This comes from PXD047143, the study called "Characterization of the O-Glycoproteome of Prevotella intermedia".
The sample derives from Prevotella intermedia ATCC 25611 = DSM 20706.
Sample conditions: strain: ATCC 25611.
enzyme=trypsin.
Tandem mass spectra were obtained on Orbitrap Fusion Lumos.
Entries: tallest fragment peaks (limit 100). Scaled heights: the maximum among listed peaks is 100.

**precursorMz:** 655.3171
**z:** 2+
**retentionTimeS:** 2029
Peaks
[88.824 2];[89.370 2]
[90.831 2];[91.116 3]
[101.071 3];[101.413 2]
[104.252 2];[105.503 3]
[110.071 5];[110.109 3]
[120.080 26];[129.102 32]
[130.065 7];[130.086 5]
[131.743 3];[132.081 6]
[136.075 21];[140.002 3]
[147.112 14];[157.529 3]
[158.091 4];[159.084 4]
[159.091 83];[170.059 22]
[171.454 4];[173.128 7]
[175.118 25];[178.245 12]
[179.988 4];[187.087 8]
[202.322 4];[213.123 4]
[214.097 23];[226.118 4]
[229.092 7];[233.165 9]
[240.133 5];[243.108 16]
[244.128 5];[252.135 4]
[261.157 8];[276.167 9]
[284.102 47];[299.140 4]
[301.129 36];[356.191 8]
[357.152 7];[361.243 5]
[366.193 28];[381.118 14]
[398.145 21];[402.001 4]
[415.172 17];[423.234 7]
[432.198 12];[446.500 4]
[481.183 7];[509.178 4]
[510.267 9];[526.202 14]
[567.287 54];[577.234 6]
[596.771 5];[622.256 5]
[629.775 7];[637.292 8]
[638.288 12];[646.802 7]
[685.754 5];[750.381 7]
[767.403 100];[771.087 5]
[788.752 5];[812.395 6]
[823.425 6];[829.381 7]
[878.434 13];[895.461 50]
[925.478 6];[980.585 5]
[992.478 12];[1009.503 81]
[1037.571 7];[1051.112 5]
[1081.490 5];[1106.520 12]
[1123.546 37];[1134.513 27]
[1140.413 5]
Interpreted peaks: 175.118 [y(1)]; 276.167 [y(2)]; 423.234 [y(3)]; 510.267 [y(4)]; 567.287 [y(5)]; 767.403 [y(7)]; 895.461 [y(8)]; 1009.503 [y(9)]; 1123.546 [y(10)]; 301.129 [b(2)]; 415.172 [b(3)]; 158.091 [y(1)-NH3]; 637.292 [y(6)-NH3]; 750.381 [y(7)-NH3]; 878.434 [y(8)-NH3]; 992.478 [y(9)-NH3]; 1106.520 [y(10)-NH3]; 284.102 [b(2)-NH3]; 398.145 [b(3)-NH3]; 526.202 [b(4)-NH3]; 646.802 [precursor-NH3^2+]; 229.092 [internal NN]; 243.108 [internal NQ]; 356.191 [internal NQL]; 357.152 [internal NNQ]; 101.071 [imm(Q)]; 120.080 [imm(F)]; 159.091 [imm(W)]
Leading candidate: WNNQLSGSFTR
Estimated confidence: firm, 99%
Chemical formula: C57H84N18O18; Theoretical neutral mass: 1308.6211 Da; Error: -1.1 ppm; Intensity explained: 61%; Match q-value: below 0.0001; Observed mass: 1308.620 Da